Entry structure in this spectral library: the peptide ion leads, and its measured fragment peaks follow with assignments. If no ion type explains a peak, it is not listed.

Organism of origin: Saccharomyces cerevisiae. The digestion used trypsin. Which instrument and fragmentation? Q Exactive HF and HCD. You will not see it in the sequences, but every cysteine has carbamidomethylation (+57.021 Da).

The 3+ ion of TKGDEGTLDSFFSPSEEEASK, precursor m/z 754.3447
157.097 (0.377) internal SP-28; 167.083 (0.137) internal SP-18; 185.093 (0.322) internal SP; 187.145 (0.206) internal TL-28; 197.128 (0.227) internal TL-18; 201.124 (0.230) internal LD-28; 203.067 (0.133) internal DS; 207.113 (0.331) internal SF-28; 215.140 (0.140) internal TL; 216.135 (0.135) y2-18;
217.081 (0.199) internal SE; 229.119 (0.218) internal LD; 230.150 (0.180) b2; 234.145 (0.407) y2; 235.107 (0.247) internal SF; 296.124 (0.190) internal PSE-18; 305.182 (0.384) y3; 314.135 (0.232) internal PSE; 330.132 (0.124) internal EEA; 346.125 (0.145) internal SEE;
402.199 (0.128) b4; 416.218 (0.181) y4-18; 434.226 (0.308) y4; 438.700 (0.389) y8^2+; 443.178 (0.298) internal PSEE; 563.269 (0.278) y5; 572.222 (0.273) internal PSEEE; 643.261 (0.157) internal PSEEEA; 671.303 (0.203) b7-18; 689.313 (0.236) b7;
692.313 (0.243) y6; 779.343 (0.590) y7; 802.385 (0.123) b8; 858.387 (0.161) y8-18; 876.396 (1.000) y8; 917.429 (0.187) b9; 963.431 (0.622) y9; 986.450 (0.282) b10-18; 1004.456 (0.164) b10; 1005.458 (0.190) b10 M+1;
1110.505 (0.202) y10; 1151.514 (0.140) b11
Conf.: 0.99

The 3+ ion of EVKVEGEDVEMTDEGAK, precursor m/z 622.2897
129.103 (1.000) y1-18; 130.086 (0.341) y1-17; 147.113 (0.344) y1; 159.077 (0.060) internal EG-28; 187.071 (0.169) internal EG; 199.072 (0.055) internal TD-18; 201.124 (0.285) a2; 217.081 (0.188) internal TD; 218.150 (0.127) y2; 229.119 (0.096) b2;
233.096 (0.088) internal MT; 245.075 (0.115) internal ED; 275.172 (0.419) y3; 302.097 (0.206) internal GED; 339.203 (0.100) b3-18; 357.215 (0.108) b3; 386.203 (0.193) y4-18; 403.148 (0.061) internal TDEG; 404.214 (0.346) y4; 438.271 (0.276) b4-18;
456.282 (0.155) b4; 519.241 (0.224) y5; 567.314 (0.125) b5-18; 585.324 (0.077) b5; 620.288 (0.451) y6; 751.328 (0.359) y7; 862.359 (0.144) y8-18; 868.404 (0.126) y16^2+; 880.375 (0.266) y8; 886.417 (0.280) b8
Conf.: 0.99

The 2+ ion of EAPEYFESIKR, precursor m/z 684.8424
102.055 (0.174) a1; 112.087 (0.125) R-17 immonium; 120.081 (0.994) F immonium; 136.075 (0.395) Y immonium; 141.102 (0.126) internal AP-28; 158.092 (0.118) y1-17; 169.096 (0.159) internal AP; 173.092 (0.350) a2; 173.128 (0.101) internal SI-28; 175.119 (0.925) y1;
183.076 (0.118) b2-18; 199.107 (0.751) internal PE-28; 201.087 (0.136) b2; 201.123 (0.142) internal SI; 227.102 (1.000) internal PE; 265.118 (0.163) internal EY-28; 280.129 (0.107) b3-18; 293.113 (0.100) internal EY; 303.213 (0.085) y2; 390.164 (0.213) internal PEY;
503.330 (0.351) y4; 584.800 (0.403) y9^2+; 632.370 (0.366) y5; 779.439 (0.661) y6; 942.501 (0.977) y7; 1071.543 (0.434) y8
Conf.: 0.99